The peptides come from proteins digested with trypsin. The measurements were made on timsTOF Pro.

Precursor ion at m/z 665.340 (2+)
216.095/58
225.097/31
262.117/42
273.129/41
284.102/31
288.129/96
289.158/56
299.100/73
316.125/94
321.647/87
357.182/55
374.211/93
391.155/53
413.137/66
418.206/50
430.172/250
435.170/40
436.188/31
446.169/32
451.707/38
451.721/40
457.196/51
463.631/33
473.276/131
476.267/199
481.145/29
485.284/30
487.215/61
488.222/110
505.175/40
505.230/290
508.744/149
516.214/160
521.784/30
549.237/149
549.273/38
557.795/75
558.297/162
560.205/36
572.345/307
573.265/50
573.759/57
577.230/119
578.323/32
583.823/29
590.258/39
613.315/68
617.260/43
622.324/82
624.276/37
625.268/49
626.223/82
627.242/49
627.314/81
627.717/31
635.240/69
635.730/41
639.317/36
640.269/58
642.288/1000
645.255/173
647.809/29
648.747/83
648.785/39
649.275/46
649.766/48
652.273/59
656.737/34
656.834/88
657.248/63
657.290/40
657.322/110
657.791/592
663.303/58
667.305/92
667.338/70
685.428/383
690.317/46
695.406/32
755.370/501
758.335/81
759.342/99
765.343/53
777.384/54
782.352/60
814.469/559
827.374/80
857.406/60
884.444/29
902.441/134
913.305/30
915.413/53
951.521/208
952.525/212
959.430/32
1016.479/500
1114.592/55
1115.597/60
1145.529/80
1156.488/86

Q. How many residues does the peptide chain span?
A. 11 residues long.

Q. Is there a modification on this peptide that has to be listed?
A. Nope.

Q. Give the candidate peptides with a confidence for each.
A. SQYHELVVQAR (confidence 99%)

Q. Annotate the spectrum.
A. 216.095 -> b(2), 357.182 -> y(3)-NH3, 374.211 -> y(3), 473.276 -> y(4), 476.267 -> y(8)²⁺, 488.222 -> a(4), 516.214 -> b(4), 557.795 -> y(9)²⁺, 572.345 -> y(5), 613.315 -> y(10)-NH3²⁺, 617.260 -> a(5), 627.242 -> b(5)-H2O, 645.255 -> b(5), 656.834 -> precursor-NH3²⁺, 685.428 -> y(6), 758.335 -> b(6), 814.469 -> y(7), 857.406 -> b(7), 951.521 -> y(8), 952.525 -> y(8) isotope, 1114.592 -> y(9), 1115.597 -> y(9) isotope

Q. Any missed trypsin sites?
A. Missed sites: 0.

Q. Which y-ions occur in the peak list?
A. y3, y4, y5, y6, y7, y8 and y9.